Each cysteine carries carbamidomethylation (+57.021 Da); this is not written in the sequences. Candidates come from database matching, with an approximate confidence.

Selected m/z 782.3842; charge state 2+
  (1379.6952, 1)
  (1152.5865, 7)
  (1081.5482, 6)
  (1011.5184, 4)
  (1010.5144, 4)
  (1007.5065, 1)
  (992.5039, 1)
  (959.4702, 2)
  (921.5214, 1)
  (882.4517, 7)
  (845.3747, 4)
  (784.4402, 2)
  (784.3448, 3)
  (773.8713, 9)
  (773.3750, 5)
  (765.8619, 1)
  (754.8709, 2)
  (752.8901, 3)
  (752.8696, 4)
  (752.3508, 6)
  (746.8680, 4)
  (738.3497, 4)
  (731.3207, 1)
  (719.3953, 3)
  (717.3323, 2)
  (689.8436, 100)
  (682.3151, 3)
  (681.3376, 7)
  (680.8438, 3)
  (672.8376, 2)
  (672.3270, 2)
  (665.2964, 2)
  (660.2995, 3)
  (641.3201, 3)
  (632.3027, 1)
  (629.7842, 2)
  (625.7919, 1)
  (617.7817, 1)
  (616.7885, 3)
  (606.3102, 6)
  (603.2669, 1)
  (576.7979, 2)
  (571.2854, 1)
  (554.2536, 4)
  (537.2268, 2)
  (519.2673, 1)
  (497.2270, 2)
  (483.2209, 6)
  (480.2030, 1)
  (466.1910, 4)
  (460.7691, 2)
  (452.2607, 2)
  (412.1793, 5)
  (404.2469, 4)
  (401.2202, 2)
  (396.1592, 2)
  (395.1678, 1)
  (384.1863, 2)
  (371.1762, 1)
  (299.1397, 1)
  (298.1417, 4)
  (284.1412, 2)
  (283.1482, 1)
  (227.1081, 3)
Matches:
  ANPEAAQYISDKEK (confidence 0.99)
Intensity explained: 78% | Cleavages seen: 11 of 13
Fragment annotation:
404.2469	y3
519.2673	y4
606.3102	y5
719.3953	y6
882.4517	y7
1010.5144	y8
1081.5482	y9
1152.5865	y10
576.7979	y10(2+)
641.3201	y11(2+)
689.8436	y12(2+)
746.8680	y13(2+)
412.1793	b4
483.2209	b5
554.2536	b6
682.3151	b7
845.3747	b8
992.5039	y8-18
632.3027	y11-18(2+)
680.8438	y12-18(2+)
681.3376	y12-17(2+)
738.3497	y13-17(2+)
466.1910	b5-17
537.2268	b6-17
665.2964	b7-17
384.1863	a4
773.3750	precursor-18(2+)
773.8713	precursor-17(2+)
298.1417	internal PEA
660.2995	internal PEAAQY
1011.5184	y8 13C

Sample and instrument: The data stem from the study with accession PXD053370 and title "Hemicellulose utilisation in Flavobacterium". The sample was sourced from Flavobacterium sp. F52. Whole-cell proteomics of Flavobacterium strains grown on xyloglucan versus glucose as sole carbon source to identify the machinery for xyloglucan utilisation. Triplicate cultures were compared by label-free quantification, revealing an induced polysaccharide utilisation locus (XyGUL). Recorded for this sample: strain: DSM2064 (UW101); material: whole cells; medium: minimal A medium with xyloglucan. Proteolysis was carried out with trypsin. For these measurements the instrument was Orbitrap Fusion.